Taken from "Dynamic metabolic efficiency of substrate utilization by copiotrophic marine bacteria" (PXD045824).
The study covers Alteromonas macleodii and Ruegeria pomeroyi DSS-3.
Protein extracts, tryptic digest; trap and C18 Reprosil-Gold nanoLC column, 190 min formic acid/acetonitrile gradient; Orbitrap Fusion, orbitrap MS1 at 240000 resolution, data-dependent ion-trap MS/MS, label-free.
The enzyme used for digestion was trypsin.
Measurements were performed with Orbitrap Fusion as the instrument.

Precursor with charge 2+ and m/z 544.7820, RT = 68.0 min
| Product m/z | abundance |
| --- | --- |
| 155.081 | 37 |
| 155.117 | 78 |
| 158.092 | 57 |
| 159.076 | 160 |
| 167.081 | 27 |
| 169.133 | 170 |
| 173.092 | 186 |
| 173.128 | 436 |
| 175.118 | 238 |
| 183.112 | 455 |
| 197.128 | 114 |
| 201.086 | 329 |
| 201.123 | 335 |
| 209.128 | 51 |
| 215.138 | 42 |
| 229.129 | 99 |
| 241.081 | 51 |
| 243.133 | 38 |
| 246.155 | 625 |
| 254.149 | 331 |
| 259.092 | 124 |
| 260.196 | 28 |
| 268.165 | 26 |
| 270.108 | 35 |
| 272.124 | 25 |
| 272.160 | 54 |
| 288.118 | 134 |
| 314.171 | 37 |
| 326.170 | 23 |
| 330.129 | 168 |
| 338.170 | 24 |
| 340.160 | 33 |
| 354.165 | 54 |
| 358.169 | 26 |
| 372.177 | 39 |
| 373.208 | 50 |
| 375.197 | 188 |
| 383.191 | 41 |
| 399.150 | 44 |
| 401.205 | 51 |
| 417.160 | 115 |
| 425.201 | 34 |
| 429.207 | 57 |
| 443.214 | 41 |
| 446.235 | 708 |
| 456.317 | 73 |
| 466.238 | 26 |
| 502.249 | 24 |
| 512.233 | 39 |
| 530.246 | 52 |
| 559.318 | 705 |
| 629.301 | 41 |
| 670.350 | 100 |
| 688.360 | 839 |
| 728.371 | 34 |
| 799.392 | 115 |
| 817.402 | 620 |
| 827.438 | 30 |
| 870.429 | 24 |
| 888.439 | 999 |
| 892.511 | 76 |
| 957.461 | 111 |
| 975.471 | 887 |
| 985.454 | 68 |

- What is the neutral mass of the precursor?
  (m/z − 1.00728) × 2 = 1087.549 Da.

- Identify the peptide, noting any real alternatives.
  LSAEEIAEAR (confidence 99%)

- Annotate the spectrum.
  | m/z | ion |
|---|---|
| 158.092 | y1-NH3 |
| 159.076 | internal-SA |
| 173.092 | internal-AE-CO |
| 173.128 | a2 |
| 175.118 | y1 |
| 183.112 | b2-H2O |
| 201.086 | internal-AE |
| 201.123 | b2 |
| 215.138 | internal-EI-CO |
| 229.129 | y2-NH3 |
| 241.081 | internal-EE-H2O |
| 243.133 | internal-EI |
| 246.155 | y2 |
| 254.149 | b3-H2O |
| 259.092 | internal-EE |
| 270.108 | internal-SAE-H2O |
| 272.124 | internal-AEA |
| 272.160 | b3 |
| 288.118 | internal-SAE |
| 314.171 | internal-EIA |
| 330.129 | internal-AEE |
| 354.165 | internal-EEI-H2O |
| 358.169 | y3-NH3 |
| 372.177 | internal-EEI |
| 373.208 | a4 |
| 375.197 | y3 |
| 383.191 | b4-H2O |
| 401.205 | b4 |
| 417.160 | internal-SAEE |
| 429.207 | y4-NH3 |
| 443.214 | internal-AEEI |
| 446.235 | y4 |
| 502.249 | a5 |
| 512.233 | b5-H2O |
| 530.246 | b5 |
| 559.318 | y5 |
| 670.350 | y6-H2O |
| 688.360 | y6 |
| 799.392 | y7-H2O |
| 817.402 | y7 |
| 870.429 | y8-H2O |
| 888.439 | y8 |
| 957.461 | y9-H2O |
| 975.471 | y9 |

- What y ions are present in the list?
  y1, y2, y3, y4, y5, y6, y7, y8 and y9.